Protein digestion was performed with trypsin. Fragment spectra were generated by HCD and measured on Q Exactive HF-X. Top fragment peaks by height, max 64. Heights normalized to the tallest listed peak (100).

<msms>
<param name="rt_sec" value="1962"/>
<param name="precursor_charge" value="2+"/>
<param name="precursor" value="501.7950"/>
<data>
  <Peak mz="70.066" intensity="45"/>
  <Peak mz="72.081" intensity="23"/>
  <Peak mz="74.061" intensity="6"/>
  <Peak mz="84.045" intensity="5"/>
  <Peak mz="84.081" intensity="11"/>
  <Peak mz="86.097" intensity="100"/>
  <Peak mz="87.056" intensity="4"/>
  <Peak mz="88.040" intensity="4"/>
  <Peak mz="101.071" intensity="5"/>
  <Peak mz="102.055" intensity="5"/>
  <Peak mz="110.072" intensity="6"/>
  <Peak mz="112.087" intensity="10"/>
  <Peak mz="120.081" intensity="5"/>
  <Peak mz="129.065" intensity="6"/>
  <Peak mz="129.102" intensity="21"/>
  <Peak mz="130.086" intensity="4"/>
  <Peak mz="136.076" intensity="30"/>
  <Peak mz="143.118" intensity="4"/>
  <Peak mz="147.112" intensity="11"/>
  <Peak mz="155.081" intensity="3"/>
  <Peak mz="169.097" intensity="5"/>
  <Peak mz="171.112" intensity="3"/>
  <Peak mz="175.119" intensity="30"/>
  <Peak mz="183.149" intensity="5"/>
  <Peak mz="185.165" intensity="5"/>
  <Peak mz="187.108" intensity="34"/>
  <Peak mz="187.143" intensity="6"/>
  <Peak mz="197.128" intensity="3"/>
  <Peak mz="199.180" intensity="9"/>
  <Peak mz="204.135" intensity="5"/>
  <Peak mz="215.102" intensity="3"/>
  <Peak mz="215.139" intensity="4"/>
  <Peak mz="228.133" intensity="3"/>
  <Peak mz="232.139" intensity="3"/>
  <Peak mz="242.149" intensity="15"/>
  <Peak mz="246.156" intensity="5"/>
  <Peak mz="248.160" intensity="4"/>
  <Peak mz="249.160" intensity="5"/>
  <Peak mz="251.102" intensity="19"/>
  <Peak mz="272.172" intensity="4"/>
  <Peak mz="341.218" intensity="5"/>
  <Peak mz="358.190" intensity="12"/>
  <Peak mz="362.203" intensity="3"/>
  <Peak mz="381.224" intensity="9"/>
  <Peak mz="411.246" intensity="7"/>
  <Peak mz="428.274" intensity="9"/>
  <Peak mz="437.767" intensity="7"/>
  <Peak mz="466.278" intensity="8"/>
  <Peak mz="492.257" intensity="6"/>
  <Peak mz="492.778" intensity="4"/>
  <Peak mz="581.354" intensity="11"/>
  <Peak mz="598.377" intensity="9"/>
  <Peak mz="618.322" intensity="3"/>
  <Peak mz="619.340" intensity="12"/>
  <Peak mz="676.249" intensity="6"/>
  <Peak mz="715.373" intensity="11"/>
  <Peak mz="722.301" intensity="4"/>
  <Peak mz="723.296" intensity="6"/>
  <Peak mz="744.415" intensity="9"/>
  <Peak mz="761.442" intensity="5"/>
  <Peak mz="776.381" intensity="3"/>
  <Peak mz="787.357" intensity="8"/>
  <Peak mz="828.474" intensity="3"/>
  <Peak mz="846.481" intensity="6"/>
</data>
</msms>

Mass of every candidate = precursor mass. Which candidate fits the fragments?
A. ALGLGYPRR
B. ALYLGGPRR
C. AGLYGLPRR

C

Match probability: 0.99
Explained peaks: {"175.119": "y1", "428.274": "y3", "598.377": "y5", "761.442": "y6", "381.224": "y6^2", "437.767": "y7^2", "466.278": "y8^2", "129.065": "b2", "242.149": "b3", "828.474": "b8", "411.246": "y3-NH3", "581.354": "y5-NH3", "744.415": "y6-NH3", "101.071": "a2", "143.118": "int. GL-CO", "171.112": "int. GL", "70.066": "P immonium", "86.097": "L/I immonium", "112.087": "R-NH3 immonium", "136.076": "Y immonium"}